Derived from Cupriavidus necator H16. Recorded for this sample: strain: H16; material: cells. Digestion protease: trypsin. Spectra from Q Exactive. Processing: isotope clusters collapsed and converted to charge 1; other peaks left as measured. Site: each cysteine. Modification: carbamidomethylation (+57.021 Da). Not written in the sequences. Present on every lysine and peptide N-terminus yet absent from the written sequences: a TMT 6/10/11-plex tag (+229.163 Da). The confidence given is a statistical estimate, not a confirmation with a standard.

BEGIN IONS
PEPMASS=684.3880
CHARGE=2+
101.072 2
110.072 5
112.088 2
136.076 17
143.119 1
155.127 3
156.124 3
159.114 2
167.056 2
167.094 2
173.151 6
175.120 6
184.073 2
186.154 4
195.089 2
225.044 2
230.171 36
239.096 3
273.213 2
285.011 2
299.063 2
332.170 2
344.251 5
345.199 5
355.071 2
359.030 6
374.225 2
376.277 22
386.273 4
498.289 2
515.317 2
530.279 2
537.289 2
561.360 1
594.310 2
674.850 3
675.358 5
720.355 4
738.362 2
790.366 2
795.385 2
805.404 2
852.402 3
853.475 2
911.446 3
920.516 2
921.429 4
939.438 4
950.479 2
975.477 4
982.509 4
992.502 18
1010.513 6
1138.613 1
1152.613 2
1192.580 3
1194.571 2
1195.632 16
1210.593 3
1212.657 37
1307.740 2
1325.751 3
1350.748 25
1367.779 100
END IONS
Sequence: REFTNDK (confidence 0.70)
What each peak is: 376.277: y1 | 982.509: y6 | 386.273: b1 | 515.317: b2 | 992.502: b6 | 498.289: b2-NH3 | 975.477: b6-NH3 | 1367.779: prec | 112.088: Imm-R-NH3 | 230.171: intact tag